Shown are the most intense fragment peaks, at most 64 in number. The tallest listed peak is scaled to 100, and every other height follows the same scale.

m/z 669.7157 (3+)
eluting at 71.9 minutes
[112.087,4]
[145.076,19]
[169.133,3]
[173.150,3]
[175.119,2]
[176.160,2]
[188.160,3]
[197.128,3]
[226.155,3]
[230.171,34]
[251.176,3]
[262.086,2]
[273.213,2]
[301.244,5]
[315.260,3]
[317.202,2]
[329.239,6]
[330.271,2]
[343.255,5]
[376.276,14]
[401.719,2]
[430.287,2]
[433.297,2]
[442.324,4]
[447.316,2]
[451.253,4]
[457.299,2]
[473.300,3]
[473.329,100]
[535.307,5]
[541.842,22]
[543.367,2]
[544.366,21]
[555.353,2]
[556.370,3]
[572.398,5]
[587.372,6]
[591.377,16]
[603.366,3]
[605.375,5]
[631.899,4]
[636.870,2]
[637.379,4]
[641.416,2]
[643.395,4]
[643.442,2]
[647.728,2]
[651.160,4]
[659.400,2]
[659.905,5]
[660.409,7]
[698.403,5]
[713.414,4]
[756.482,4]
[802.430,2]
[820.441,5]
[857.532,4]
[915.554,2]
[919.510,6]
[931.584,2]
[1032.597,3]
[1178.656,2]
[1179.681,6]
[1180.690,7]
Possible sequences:
- (+229.16)-AAYPSTVLM(+15.99)NAVPAK(+229.16) - 0.99
PTMs: a TMT 6/10/11-plex tag on the N-terminus, oxidation on M9 and a TMT 6/10/11-plex tag on K15; Molecular formula: C85[13C]8H153N19[15N]2O25S; Calculated monoisotopic mass: 2006.1276 Da; Cleavages seen: 8 of 14; Protein: Histidinol dehydrogenase (hisD, Q5MZ26); Organism: Synechococcus sp.; Order not shown by the fragments: A1-Y3, P4-T6, M9-A11
Peak identities:
m/z 376.276: y1
m/z 447.316: y2
m/z 544.366: y3
m/z 643.442: y4
m/z 535.307: b3
m/z 820.441: b6
m/z 919.510: b7
m/z 1032.597: b8
m/z 430.287: y2-NH3
m/z 802.430: b6-H2O
m/z 273.213: a1
m/z 230.171: cleaved tag

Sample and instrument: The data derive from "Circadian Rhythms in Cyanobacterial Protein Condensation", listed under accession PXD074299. Organism(s): Synechococcus elongatus PCC 7942 = FACHB-805. The sample: strain: PCC 7942; time: dusk; extract: soluble supernatant fraction. Protease used: trypsin. For these measurements the instrument was Orbitrap Fusion Lumos and fragmentation was done by HCD.